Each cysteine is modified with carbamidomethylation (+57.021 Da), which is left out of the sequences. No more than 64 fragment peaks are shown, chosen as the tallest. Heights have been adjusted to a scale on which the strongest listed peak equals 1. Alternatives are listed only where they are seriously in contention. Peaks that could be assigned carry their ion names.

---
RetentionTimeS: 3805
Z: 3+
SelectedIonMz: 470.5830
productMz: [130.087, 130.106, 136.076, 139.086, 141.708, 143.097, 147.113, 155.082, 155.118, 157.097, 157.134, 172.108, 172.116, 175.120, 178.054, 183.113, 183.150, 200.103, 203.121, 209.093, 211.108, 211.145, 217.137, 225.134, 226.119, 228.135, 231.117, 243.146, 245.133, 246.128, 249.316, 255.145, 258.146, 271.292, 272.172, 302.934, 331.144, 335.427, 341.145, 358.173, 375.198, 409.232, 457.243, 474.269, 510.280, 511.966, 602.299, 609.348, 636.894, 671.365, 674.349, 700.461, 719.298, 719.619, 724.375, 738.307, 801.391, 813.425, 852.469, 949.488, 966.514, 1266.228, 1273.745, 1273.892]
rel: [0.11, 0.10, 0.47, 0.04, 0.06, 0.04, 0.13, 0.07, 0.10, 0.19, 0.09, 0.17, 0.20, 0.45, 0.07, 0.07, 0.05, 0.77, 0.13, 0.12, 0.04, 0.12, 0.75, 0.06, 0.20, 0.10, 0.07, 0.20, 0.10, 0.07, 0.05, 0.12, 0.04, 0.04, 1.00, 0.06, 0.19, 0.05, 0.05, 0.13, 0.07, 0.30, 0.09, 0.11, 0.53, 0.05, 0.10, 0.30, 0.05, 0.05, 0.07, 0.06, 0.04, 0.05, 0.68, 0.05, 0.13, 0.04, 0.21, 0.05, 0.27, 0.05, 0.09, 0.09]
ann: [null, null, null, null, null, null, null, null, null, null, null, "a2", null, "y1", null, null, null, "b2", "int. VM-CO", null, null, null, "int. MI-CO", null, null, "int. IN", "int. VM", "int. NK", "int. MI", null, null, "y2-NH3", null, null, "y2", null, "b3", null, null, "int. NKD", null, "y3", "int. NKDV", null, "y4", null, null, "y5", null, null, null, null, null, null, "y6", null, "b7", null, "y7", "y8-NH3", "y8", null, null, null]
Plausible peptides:
- (carb)-GVMINKDVTHPR 85%
Chemical formula: C59H100N20O18S | Theoretical neutral mass: 1408.7245 Da | Matched intensity: 65% | Bond coverage: 10 of 11 | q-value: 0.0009 | Precursor neutral mass: 1408.727 Da | Stretches of unproven order: G1-V2

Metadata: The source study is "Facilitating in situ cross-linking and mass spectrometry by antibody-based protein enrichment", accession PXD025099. The sample is from Homo sapiens. Recorded for this sample: treatment: no cross-linker; extract: anti-CCT antibody immunoprecipitation. The protease here was trypsin. Mass spectrometer: Q Exactive HF. Fragmentation method: HCD.